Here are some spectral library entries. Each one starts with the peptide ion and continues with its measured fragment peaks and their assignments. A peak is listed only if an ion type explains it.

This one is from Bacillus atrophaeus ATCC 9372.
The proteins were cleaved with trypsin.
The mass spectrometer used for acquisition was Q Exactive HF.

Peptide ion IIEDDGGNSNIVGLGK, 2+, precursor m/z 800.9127
129.10 13 (y1-H2O)
130.09 3 (y1-NH3)
147.11 5 (y1)
186.12 6 (y2-H2O)
199.18 100 (a2)
204.13 38 (y2)
215.14 5 (IE-CO internal)
227.17 38 (b2)
228.13 2 (NI internal)
243.13 6 (IE internal)
317.22 7 (y3)
342.09 5 (EDD-H2O internal)
356.22 5 (b3)
358.16 4 (IED internal)
360.10 4 (EDD internal)
374.24 57 (y4)
471.25 2 (b4)
473.19 2 (IEDD internal)
473.31 33 (y5)
586.28 2 (b5)
586.39 8 (y6)
700.43 6 (y7)
787.47 16 (y8)
901.50 7 (y9)
958.53 11 (y10)
1015.56 24 (y11)
1128.52 4 (b11)
1130.58 14 (y12)
1227.58 2 (b12)
1228.57 4 (y13-NH3)
1245.60 26 (y13)
1356.63 10 (y14-H2O)
1374.65 44 (y14)
Probability: 0.99

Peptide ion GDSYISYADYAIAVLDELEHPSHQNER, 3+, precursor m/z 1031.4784
223.11 18 (SY-CO internal)
242.08 11 (b3-H2O)
249.16 9 (YI-CO internal)
251.10 17 (SY internal)
260.09 22 (b3)
277.15 3 (YI internal)
346.18 6 (SYI-H2O internal)
350.13 11 (YAD internal)
364.19 8 (SYI internal)
395.15 24 (a4)
405.14 35 (b4-H2O)
418.20 5 (y3)
421.17 7 (ADYA internal)
423.15 23 (b4)
437.16 4 (SYAD internal)
463.22 5 (DYAI internal)
508.24 15 (a5)
518.22 8 (b5-H2O)
536.23 11 (b5)
546.26 8 (y4)
623.26 4 (b6)
683.32 8 (y5)
688.32 5 (y11++)
770.36 7 (y6)
802.38 7 (y13++)
850.38 3 (y7-NH3)
851.91 6 (y14++)
867.40 100 (y7)
887.43 19 (y15++)
943.97 16 (y16++)
979.49 17 (y17++)
1004.46 43 (y8)
1061.02 26 (y18++)
1109.52 3 (y19-H2O++)
1118.54 23 (y19++)
1133.51 18 (y9)
1145.54 4 (y20-NH3++)
1154.06 42 (y20++)
1227.07 4 (y21-NH3++)
1235.59 32 (y21++)
1246.59 13 (y10)
1270.10 9 (y22-H2O++)
1279.09 95 (y22++)
1335.63 22 (y23++)
1375.63 24 (y11)
1490.66 22 (y12)
1603.74 32 (y13)
1702.81 15 (y14)
1773.85 23 (y15)
1886.93 5 (y16)
Probability: 0.99

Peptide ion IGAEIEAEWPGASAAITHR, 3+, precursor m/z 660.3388
143.12 12 (a2)
159.09 31 (W immonium)
171.11 19 (b2)
175.12 12 (y1)
226.12 10 (PGA internal)
242.15 12 (b3)
330.13 11 (EAE internal)
371.19 12 (b4)
413.22 9 (y3)
490.76 42 (y10++)
526.31 9 (y4)
583.80 10 (y11++)
597.35 16 (y5)
639.32 9 (y12-H2O++)
755.41 20 (y7)
813.40 16 (b8)
826.46 13 (y8)
883.46 20 (y9)
980.52 100 (y10)
1166.59 12 (y11)
Probability: 0.99

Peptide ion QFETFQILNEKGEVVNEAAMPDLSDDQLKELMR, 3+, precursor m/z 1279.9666
276.13 6 (b2)
315.13 5 (NEA internal)
387.17 3 (b3-H2O)
405.18 4 (b3)
419.24 5 (y3)
488.21 3 (b4-H2O)
489.20 6 (b4-NH3)
506.23 4 (b4)
528.23 2 (PDLSD internal)
548.29 6 (y4)
617.81 2 (y10++)
635.28 4 (b5-H2O)
636.26 6 (b5-NH3)
653.29 4 (b5)
674.35 8 (y11++)
676.38 4 (y5)
763.34 4 (b6-H2O)
771.39 3 (y13-H2O++)
780.39 35 (y13++)
789.46 3 (y6)
845.91 11 (y14++)
876.42 7 (b7-H2O)
877.41 11 (b7-NH3)
881.43 5 (y15++)
894.43 4 (b7)
916.95 4 (y16++)
917.53 10 (y7)
990.49 5 (b8-NH3)
994.98 5 (b17-NH3++)
1030.49 4 (b18-NH3++)
1032.55 10 (y8)
1066.01 4 (b19-NH3++)
1088.02 3 (y19++)
1103.55 3 (b9-H2O)
1147.57 5 (y9)
1233.59 6 (b10-NH3)
1234.61 15 (y10)
1250.59 3 (b10)
1294.64 4 (y23++)
1347.69 12 (y11)
1462.72 7 (y12)
1529.26 3 (y27++)
1542.73 5 (y13-NH3)
1547.73 4 (b13-NH3)
1559.77 100 (y13)
1584.78 3 (y28-NH3++)
1690.81 16 (y14)
1761.86 11 (y15)
1832.89 6 (y16)
Probability: 0.99

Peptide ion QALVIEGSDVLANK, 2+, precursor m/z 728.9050
101.07 17 (a1)
102.06 6 (E immonium)
129.10 47 (y1-H2O)
130.09 9 (y1-NH3)
147.11 21 (y1)
172.11 22 (a2)
182.09 15 (b2-H2O)
183.08 10 (b2-NH3)
185.13 12 (AL internal)
200.10 66 (b2)
261.16 22 (y2)
284.20 8 (ALV internal)
285.19 18 (a3)
295.18 18 (b3-H2O)
296.16 35 (b3-NH3)
313.19 100 (b3)
332.19 26 (y3)
394.24 19 (b4-H2O)
395.23 36 (b4-NH3)
412.25 29 (b4)
445.28 30 (y4)
507.33 7 (b5-H2O)
544.34 13 (y5)
719.90 31 (parent-H2O++)
786.40 10 (y8-NH3)
803.43 64 (y8)
914.45 20 (y9-H2O)
932.47 61 (y9)
1045.55 92 (y10)
1144.62 42 (y11)
Probability: 0.99